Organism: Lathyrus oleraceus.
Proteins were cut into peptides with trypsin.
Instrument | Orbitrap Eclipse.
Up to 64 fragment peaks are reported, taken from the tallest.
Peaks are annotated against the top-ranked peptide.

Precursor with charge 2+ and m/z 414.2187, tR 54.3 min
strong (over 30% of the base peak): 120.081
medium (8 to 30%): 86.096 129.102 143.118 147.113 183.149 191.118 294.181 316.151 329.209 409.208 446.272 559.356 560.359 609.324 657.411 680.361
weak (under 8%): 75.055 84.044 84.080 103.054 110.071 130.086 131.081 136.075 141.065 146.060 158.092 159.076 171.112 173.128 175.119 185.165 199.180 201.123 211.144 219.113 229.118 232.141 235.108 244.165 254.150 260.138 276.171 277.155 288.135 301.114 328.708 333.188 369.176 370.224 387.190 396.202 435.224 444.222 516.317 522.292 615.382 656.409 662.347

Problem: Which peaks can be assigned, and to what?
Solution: 147.113 y1 | 294.181 y2 | 409.208 y3 | 522.292 y4 | 609.324 y5 | 680.361 y6 | 219.113 b2 | 129.102 y1-H2O | 130.086 y1-NH3 | 276.171 y2-H2O | 277.155 y2-NH3 | 662.347 y6-H2O | 288.135 b3-H2O | 191.118 a2 | 131.081 AS-CO internal | 141.065 AS-H2O internal | 159.076 AS internal | 173.128 SL-CO internal | 201.123 SL internal | 229.118 LD internal | 316.151 SLD internal | 387.190 ASLD internal | 84.080 immonium K-NH3 | 86.096 immonium L/I | 120.081 immonium F

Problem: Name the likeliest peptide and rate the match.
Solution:
#1 FASLDFK (confidence 0.99)

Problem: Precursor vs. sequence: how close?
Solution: With a calculated m/z of 414.2185, the error comes to +0.4 ppm.

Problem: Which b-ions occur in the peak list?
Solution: b2.

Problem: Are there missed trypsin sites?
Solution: It has none.